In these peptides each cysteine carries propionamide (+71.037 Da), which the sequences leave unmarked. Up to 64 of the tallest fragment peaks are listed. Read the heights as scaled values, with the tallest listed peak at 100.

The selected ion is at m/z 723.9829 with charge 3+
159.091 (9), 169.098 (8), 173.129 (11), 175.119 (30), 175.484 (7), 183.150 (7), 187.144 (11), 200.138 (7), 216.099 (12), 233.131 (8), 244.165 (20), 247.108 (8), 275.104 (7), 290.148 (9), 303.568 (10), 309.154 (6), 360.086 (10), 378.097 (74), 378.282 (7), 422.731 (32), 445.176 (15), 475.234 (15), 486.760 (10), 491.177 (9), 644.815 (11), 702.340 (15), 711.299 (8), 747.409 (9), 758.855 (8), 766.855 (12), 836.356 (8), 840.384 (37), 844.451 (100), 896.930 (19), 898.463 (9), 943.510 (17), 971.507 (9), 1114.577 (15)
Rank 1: DDM[+15.9949]IFEDCGNVPSELKDR
Posterior probability: 99%
Mods: oxidation on M3; Chemical formula: C89H140N24O35S2; Monoisotopic mass: 2168.9354 Da; Precursor error: -3.9 ppm; Bond coverage: 11 of 17; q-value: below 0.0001; Source protein: Sodium/potassium-transporting ATPase subunit beta (ATP1B1, G3MWR4); Organism: Bos taurus
Fragment annotation:
175.119 → y(1)
290.148 → y(2)
747.409 → y(6)
844.451 → y(7)
422.731 → y(7)++
943.510 → y(8)
1114.577 → y(10)
644.815 → y(11)++
702.340 → y(12)++
766.855 → y(13)++
840.384 → y(14)++
896.930 → y(15)++
378.097 → b(3)
491.177 → b(4)
360.086 → b(3)-H2O

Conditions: The sample is from Bos taurus. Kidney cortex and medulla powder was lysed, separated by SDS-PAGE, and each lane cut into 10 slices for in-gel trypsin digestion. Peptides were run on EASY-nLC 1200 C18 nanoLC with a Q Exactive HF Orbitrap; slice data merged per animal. The sample: strain: German Holstein; material: kidney cortex and medulla; medium: total mixed ration, 15% crude protein. Digestion enzyme: trypsin. The instrument in this experiment was Q Exactive HF.